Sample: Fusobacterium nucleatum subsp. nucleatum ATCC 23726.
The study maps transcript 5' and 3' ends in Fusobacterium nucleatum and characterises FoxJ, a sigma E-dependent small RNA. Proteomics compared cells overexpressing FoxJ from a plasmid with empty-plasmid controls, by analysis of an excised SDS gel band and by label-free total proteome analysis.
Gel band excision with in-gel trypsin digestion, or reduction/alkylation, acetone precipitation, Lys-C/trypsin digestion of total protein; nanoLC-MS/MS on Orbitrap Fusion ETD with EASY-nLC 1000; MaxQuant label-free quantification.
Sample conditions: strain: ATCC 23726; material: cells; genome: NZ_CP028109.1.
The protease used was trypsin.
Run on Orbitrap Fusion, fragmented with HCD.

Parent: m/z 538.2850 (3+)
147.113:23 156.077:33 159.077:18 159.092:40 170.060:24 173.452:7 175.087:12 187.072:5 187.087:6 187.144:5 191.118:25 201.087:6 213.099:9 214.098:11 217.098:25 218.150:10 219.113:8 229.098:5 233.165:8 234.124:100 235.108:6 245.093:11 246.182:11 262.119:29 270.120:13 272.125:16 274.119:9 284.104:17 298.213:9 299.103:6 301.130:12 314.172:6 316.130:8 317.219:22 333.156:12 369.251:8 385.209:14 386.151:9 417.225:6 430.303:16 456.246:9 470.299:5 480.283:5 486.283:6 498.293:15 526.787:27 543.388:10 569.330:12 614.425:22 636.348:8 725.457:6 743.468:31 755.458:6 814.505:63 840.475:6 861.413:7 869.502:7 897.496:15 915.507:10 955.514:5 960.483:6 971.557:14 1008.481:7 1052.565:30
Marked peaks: 156.08 (y1); 213.10 (y2); 270.12 (y3); 636.35 (y7); 955.51 (y9); 1052.57 (y10); 526.79 (y10(2+)); 301.13 (b2); 284.10 (b2-17); 960.48 (b7-17); 417.23 (PYR internal); 159.09 (imm. W)
Peptide matches: {"WNFLPYRPGLVGGH": "near certain"}
Modifications: none
Molecular formula: C78H109N21O17
Calculated monoisotopic mass: 1611.8310 Da
Error: +1.3 ppm
Explained intensity: 22%
Source protein: Nucleotide sugar dehydrogenase (wbtE, D5RFH2)
Residues: 246-259
Neutral mass: 1611.833 Da